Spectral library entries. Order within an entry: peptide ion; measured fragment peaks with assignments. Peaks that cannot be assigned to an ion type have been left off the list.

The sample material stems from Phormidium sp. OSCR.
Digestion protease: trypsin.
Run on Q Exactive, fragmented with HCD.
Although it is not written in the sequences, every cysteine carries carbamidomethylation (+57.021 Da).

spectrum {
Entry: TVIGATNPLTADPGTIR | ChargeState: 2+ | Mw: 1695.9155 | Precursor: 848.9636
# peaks
129.065=3 int(GA)
171.112=3 int(IG)
173.128=17 a2
175.119=12 y1
201.123=21 b2
212.103=3 int(NP)
230.113=3 int(GAT)
242.149=4 int(IGA)
269.124=4 int(ATN-18)
287.134=4 int(ATN)
325.187=9 int(NPL)
344.155=3 int(GATN)
371.229=3 b4
424.257=5 b5-18
520.794=7 y10(2+)
525.302=6 b6-18
543.325=100 y5
639.344=5 b7-18
657.360=5 b7
658.354=9 y6
729.389=7 y7
830.438=11 y8
943.514=5 y9
1040.572=62 y10
1154.614=17 b12
1255.664=14 y12
1326.690=4 y13
1383.722=12 y14
1496.804=3 y15
}
Conf.: 99%

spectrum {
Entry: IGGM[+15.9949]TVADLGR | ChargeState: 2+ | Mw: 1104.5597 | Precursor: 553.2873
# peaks
86.097=100 immonium L/I
88.040=9 immonium D
143.118=6 a2
158.092=3 y1-17
171.113=6 b2
175.119=23 y1
200.139=47 a3
228.134=9 b3
232.140=3 y2
345.224=3 y3
375.165=5 b4
531.286=3 y5
}
Conf.: 99%

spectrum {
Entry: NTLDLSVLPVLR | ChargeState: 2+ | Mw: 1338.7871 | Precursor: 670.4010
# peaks
173.128=10 int(LS-28)
175.118=34 y1
183.149=6 int(LP-28)
187.142=12 int(TL-28)
188.102=39 a2
197.128=7 int(PV)
198.087=21 b2-18
201.123=15 int(LS)
211.144=6 int(LP)
213.159=7 int(VL)
215.138=10 int(TL)
216.097=64 b2
229.117=10 int(LD)
288.201=4 y2
311.170=23 b3-18
312.153=8 b3-17
329.183=15 b3
330.164=10 int(TLD)
426.196=15 b4-18
444.207=24 b4
467.295=8 y4-17
484.322=64 y4
539.283=7 b5-18
597.406=52 y5
696.473=39 y6
783.505=100 y7
896.588=53 y8
1011.616=68 y9
1124.698=25 y10
}
Conf.: 99%

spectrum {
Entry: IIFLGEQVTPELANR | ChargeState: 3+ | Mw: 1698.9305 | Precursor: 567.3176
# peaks
120.081=37 immonium F
143.117=7 int(LG-28)
171.113=7 int(LG)
173.128=3 int(VT-28)
175.119=26 y1
183.112=7 int(VT-18)
199.108=10 int(TP)
199.181=47 a2
201.124=14 int(VT)
227.103=11 int(PE)
227.175=27 b2
228.135=8 int(QV)
233.164=12 int(IF-28)
261.160=9 int(IF)
299.170=4 int(LAN)
300.154=8 int(LGE)
315.129=7 int(GEQ)
350.192=20 y6(2+)
360.197=12 y3
374.243=16 b3
400.716=3 y7(2+)
414.199=3 int(GEQV)
428.214=4 int(LGEQ)
473.282=25 y4
487.329=3 b4
602.324=17 y5
699.378=100 y6
800.428=24 y7
801.452=15 b7
899.492=9 y8
}
Conf.: 99%